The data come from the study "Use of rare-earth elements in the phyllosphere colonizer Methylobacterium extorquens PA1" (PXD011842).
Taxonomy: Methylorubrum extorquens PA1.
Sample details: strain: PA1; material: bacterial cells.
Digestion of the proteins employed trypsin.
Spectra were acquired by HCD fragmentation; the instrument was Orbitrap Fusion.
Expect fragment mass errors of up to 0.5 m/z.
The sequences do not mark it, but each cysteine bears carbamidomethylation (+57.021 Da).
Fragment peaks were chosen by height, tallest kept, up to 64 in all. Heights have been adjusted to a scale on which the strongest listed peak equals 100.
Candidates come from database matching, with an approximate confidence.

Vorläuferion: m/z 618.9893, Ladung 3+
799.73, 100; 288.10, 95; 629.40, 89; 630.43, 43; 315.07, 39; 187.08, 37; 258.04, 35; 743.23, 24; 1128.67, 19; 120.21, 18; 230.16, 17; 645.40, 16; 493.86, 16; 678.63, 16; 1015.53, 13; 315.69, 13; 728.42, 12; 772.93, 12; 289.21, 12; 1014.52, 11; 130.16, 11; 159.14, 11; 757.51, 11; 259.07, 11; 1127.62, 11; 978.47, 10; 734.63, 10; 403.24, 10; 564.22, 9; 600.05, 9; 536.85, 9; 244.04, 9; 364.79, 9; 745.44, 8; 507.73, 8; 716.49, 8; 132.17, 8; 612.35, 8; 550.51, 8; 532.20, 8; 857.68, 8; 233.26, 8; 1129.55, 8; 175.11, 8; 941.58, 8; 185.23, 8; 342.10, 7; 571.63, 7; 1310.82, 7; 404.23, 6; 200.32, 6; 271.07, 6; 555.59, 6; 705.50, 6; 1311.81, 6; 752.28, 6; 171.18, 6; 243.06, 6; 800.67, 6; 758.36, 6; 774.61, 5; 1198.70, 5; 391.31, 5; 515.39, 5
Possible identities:
1. AWLEGRDWLVPEDIR - firm
PTMs: none
Molecular formula: C85H127N23O24
Precursor error: +2.0 ppm
Matched intensity: 57%
Backbone bonds with an ion: 10 of 14
Order not shown by the fragments: A1-W2, G5-W8
Annotation: 159.14 Imm-W, 175.11 y(1), 230.16 a(2), 258.04 b(2), 288.10 y(2), 315.07 y(5)²⁺, 364.79 y(6)²⁺, 403.24 y(3), 507.73 b(8)²⁺, 532.20 y(4), 564.22 b(9)²⁺, 612.35 y(5)-NH3, 629.40 y(5), 630.43 y(5) isotope, 678.63 y(11)²⁺, 728.42 y(6), 743.23 y(12)²⁺, 799.73 y(13)²⁺, 1014.52 b(8), 1127.62 b(9)